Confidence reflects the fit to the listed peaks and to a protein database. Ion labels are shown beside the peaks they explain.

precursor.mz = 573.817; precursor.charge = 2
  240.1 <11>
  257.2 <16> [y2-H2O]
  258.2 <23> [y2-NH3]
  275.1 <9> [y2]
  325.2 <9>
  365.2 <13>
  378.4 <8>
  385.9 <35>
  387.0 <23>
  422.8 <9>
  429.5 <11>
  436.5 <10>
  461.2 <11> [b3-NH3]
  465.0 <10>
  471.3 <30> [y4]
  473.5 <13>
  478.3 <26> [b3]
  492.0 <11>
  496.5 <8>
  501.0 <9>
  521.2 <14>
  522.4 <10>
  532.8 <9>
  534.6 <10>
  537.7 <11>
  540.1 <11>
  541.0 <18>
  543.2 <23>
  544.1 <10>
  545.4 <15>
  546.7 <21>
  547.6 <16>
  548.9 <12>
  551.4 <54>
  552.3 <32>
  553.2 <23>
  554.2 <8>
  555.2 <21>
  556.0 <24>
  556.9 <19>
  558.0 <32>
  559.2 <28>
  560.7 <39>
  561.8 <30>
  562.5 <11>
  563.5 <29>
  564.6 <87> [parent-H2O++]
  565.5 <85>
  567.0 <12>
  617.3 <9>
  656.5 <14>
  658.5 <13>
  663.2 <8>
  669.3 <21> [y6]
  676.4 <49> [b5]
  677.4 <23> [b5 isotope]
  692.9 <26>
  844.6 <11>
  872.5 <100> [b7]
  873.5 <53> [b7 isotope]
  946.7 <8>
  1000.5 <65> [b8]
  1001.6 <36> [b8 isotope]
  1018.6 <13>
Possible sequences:
#1 [Carbamidomethyl]-YTRPTPVQK: 0.50
#2 something else: 0.50
Neutral mass: 1145.619 Da

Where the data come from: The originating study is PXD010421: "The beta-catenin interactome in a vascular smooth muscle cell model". Material from Rattus norvegicus was analysed. The sample: strain: A10 (ATCC CRL-1476); material: aortic vascular smooth muscle cells; medium: high glucose DMEM with 10% fetal bovine serum; treatment: rabbit serum control pull-down; extract: immunoprecipitate eluate. Enzyme used for proteolysis: trypsin. Fragmentation: CID; instrument: LTQ Orbitrap Elite. Expect fragment mass errors of up to 0.5 m/z.